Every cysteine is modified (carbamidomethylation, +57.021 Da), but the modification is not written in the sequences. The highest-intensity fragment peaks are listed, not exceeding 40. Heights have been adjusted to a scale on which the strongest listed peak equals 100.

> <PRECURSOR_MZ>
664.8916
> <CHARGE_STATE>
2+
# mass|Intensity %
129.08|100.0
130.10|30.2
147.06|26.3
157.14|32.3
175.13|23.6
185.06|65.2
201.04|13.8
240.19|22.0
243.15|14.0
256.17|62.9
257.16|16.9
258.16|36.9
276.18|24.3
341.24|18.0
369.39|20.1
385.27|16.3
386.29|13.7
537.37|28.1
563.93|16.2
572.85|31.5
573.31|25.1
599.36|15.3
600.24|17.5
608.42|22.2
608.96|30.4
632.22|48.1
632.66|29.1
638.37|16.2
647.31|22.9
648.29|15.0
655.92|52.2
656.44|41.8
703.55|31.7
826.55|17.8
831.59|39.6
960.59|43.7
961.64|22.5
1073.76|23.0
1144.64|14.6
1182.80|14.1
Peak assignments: 129.08 -> y(1)-H2O; 147.06 -> y(1); 157.14 -> a(2); 185.06 -> b(2); 256.17 -> b(3); 276.18 -> y(2); 341.24 -> a(4); 369.39 -> b(4); 537.37 -> y(9)++; 563.93 -> y(10)-H2O++; 572.85 -> y(10)++; 599.36 -> y(11)-H2O++; 608.42 -> b(6)-H2O or y(11)++; 632.22 -> y(5); 655.92 -> parent-H2O++; 703.55 -> y(6); 826.55 -> b(8); 831.59 -> y(7); 960.59 -> y(8); 961.64 -> y(8) isotope; 1073.76 -> y(9); 1144.64 -> y(10); 1182.80 -> b(11)
Possible peptides:
#1 LAALEKAEVKEK: almost certain
Precursor error: -1.9 ppm
Share of listed intensity explained: 67%
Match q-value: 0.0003
Organism: Homo sapiens
Neutral mass: 1327.769 Da

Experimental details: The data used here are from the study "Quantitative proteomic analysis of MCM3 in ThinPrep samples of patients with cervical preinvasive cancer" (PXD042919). The sample derives from Homo sapiens. Recorded for this sample: material: cervical cytology cells (ThinPrep liquid-based sample); method: Orbitrap Fusion, DDA. enzyme=trypsin. Fragment tolerance: 0.5 m/z.